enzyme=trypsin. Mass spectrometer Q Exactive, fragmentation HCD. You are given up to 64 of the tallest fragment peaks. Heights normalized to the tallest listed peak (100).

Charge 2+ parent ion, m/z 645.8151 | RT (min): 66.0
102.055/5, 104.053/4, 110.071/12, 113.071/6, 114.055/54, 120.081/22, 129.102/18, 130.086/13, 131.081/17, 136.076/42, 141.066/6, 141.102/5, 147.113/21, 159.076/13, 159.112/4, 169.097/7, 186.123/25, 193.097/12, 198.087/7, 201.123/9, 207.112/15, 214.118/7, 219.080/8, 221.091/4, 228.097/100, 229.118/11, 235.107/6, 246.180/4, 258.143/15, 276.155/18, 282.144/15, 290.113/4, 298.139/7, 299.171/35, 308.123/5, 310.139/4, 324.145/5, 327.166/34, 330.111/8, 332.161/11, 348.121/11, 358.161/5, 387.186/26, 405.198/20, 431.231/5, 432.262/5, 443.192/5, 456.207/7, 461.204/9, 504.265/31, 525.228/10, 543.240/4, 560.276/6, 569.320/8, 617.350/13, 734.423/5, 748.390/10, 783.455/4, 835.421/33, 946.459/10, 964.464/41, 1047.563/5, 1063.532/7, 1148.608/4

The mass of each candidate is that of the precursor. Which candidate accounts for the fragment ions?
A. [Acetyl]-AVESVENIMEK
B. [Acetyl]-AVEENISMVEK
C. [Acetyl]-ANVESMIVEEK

C

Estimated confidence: very strong
Peak identities:
- 228.097: b2
- 114.055: b1
- 964.464: y8
- 299.171: a3
- 327.166: b3
- 835.421: y7
- 504.265: y4
- 387.186: y3-18
- 186.123: int(NV-28)
- 147.113: y1
- 405.198: y3
- 129.102: y1-18
- 276.155: y2
- 258.143: y2-18
- 617.350: y5
- 130.086: y1-17
- 332.161: int(SMI)
- 229.118: int(VE)
- 348.121: int(ESM)
- 525.228: b5-18
- 946.459: y8-18
- 748.390: y6
- 201.123: int(VE-28)
- 461.204: int(ESMI)
- 330.111: int(ESM-18)
- 219.080: int(SM)
- 1063.532: y9
- 456.207: b4
- 214.118: int(NV)
- 431.231: int(SMIV)
- 102.055: immonium E
- 358.161: int(VEE)
- 104.053: immonium M
- 543.240: b5
- 310.139: b3-17